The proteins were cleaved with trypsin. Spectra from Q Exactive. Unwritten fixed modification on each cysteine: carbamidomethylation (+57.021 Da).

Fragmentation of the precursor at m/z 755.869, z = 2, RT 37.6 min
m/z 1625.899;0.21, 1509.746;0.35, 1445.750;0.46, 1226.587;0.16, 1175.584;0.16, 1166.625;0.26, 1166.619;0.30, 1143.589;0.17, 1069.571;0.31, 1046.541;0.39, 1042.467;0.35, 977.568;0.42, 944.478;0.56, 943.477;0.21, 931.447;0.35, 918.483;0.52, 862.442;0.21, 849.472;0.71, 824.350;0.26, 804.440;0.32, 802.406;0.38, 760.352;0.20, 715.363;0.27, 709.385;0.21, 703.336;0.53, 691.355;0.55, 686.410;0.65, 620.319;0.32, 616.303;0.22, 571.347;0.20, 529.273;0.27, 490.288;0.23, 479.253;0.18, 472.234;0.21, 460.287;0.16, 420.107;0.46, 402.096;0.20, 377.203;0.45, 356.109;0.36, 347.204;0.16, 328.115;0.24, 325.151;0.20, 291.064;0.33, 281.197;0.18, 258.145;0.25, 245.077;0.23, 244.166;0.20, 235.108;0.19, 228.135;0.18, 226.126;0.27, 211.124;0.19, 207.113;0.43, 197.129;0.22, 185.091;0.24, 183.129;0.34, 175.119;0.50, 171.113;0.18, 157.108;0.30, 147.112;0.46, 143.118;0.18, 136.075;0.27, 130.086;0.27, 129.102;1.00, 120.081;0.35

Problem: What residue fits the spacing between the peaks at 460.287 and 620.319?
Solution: The gap equals 160.032 and corresponds to cysteine (C) with carbamidomethylation, which has a residue mass of 160.031.

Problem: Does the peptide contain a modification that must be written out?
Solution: No, there is none to report.

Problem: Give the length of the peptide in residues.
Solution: It has 13 residues.

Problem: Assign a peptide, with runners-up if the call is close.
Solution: SFTEQNLACITAR [almost certain, 99%]

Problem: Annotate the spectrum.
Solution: y_6 (691.355), y_8 (918.483), y_1 (175.119), a_2 (207.113), y_9 (1046.541), imm. F (120.081), y_5 (620.319), y_7 (804.440), y_1-H2O (157.108), b_2 (235.108), y_3 (347.204), y_10 (1175.584), y_4 (460.287)

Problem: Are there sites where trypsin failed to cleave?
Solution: None were missed.

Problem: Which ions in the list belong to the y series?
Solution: y1, y3, y4, y5, y6, y7, y8, y9 and y10.

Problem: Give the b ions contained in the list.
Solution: b2.